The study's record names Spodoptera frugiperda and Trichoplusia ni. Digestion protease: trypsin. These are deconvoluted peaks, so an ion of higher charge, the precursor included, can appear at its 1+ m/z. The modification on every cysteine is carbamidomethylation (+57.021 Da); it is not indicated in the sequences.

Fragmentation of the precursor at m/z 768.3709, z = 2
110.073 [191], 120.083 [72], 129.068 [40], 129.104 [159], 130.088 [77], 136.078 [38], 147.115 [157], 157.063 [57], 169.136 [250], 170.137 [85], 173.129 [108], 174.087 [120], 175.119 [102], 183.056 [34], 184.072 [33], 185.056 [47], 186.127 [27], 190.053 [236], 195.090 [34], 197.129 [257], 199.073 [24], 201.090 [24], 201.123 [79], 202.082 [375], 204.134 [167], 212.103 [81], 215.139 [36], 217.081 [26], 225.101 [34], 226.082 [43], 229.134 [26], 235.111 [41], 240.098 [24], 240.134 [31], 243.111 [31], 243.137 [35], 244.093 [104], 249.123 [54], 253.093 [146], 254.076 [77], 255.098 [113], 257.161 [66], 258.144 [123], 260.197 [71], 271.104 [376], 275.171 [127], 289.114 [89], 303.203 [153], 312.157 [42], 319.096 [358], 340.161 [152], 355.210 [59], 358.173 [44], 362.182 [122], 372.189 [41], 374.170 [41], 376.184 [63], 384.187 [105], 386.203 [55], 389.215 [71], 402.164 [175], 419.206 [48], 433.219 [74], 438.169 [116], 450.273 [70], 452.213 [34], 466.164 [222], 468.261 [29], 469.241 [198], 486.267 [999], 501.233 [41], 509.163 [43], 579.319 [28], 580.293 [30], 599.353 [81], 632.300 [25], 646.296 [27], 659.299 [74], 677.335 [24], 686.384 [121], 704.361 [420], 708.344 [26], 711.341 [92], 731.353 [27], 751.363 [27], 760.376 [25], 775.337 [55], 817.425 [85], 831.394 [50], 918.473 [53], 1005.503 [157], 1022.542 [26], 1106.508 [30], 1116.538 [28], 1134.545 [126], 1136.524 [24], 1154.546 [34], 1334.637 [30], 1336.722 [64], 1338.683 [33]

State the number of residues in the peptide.
It has 14 residues.

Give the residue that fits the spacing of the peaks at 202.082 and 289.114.
Peak-to-peak difference 87.032; matches serine (S), residue mass 87.032.

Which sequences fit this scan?
NSSIESTMSLPNQK [0.99]

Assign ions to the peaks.
130.09 (y1-NH3), 147.12 (y1), 174.09 (a2), 184.07 (b2-H2O), 185.06 (b2-NH3), 202.08 (b2), 257.16 (y2-H2O), 258.14 (y2-NH3), 271.10 (b3-H2O), 275.17 (y2), 289.11 (b3), 340.16 (int PNQ), 372.19 (y3-NH3), 384.19 (b4-H2O), 389.22 (y3), 469.24 (y4-NH3), 486.27 (y4), 599.35 (y5), 686.38 (y6), 817.43 (y7), 918.47 (y8), 1005.50 (y9), 1116.54 (y10-H2O), 1134.55 (y10)

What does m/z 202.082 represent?
The ion at m/z 202.082 is b2, corresponding to the first 2 residues (NS), charge 1+.

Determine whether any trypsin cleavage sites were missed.
Zero missed sites.